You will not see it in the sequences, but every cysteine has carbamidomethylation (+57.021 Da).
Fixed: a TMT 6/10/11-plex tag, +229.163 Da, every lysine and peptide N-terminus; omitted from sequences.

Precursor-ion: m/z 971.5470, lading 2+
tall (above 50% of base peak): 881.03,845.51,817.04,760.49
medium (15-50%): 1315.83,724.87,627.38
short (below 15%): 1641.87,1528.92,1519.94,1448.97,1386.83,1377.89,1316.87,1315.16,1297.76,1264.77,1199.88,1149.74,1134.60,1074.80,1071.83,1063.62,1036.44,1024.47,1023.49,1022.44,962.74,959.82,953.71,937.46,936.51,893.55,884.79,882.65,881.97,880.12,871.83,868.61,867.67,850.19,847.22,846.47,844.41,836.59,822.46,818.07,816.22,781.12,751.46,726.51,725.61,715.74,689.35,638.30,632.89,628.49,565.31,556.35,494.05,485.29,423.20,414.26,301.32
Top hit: ALAAAPGSPALDLAALGAY (confidence 99%)
Modifications: only the fixed ones | Backbone bonds with an ion: 12 of 18 | Source protein: Narbonolide/10-deoxymethynolide synthase PikA1 (PAPYR_8948, A0ABQ8U9J5) | Position in protein: 341-359 | Measured neutral mass: 1941.079 Da | Termini: one end was not made by the enzyme
Assigned peaks:
423.20  y4
565.31  y6
1074.80  y11
1315.83  y14
1386.83  y15
1528.92  y17
301.32  b1
414.26  b2
485.29  b3
556.35  b4
627.38  b5
724.87  b6
868.61  b8
1149.74  b11
1264.77  b12
1377.89  b13
1448.97  b14
1519.94  b15
962.74  prec-H2O(2+)
628.49  b5 13C
1316.87  y14 13C

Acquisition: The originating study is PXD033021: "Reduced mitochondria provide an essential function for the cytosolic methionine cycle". Sample from Paratrimastix pyriformis. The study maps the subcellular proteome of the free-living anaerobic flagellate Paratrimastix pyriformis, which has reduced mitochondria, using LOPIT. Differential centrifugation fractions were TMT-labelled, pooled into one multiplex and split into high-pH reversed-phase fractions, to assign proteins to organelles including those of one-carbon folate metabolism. The sample: material: cells; tmt channels: differential centrifugation subcellular fractions (LOPIT). The digestion used trypsin. Instrument: Orbitrap Fusion, CID. Fragments were measured at unit resolution, so match them within 0.5 m/z.